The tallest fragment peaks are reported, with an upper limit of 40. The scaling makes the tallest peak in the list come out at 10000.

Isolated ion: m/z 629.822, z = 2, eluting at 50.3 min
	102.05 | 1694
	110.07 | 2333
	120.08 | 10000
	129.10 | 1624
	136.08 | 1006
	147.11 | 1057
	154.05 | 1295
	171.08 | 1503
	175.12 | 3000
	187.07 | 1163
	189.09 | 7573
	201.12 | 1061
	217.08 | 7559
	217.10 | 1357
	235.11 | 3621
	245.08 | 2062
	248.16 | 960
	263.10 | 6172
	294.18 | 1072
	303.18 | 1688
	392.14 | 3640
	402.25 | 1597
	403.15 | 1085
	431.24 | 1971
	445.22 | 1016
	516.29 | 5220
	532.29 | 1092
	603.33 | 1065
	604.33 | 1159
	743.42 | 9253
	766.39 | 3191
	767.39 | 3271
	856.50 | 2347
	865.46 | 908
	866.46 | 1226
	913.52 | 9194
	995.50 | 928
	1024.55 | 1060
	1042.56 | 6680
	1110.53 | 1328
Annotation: 102.05 [E immonium], 175.12 [y1], 187.07 [internal EG], 189.09 [a2], 217.08 [b2], 303.18 [y2], 402.25 [y3], 403.15 [b4], 516.29 [y4], 743.42 [y6], 856.50 [y7], 913.52 [y8], 1024.55 [y9-H2O], 1042.56 [y9]
Best match: SEEGLNINVQR (99%)
PTMs: none; Elemental formula: C51H87N17O20; Explained intensity: 51%; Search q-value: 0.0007; Measured neutral mass: 1257.629 Da; Stretches of unproven order: S1-E2, N6-I7

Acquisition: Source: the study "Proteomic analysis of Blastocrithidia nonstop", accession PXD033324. The sample: organism: Blastocrithidia nonstop; strain: p57; material: cells; extract: tryptic peptides (FASP). The digesting enzyme was trypsin. Spectra were recorded on LTQ Orbitrap Elite using HCD fragmentation.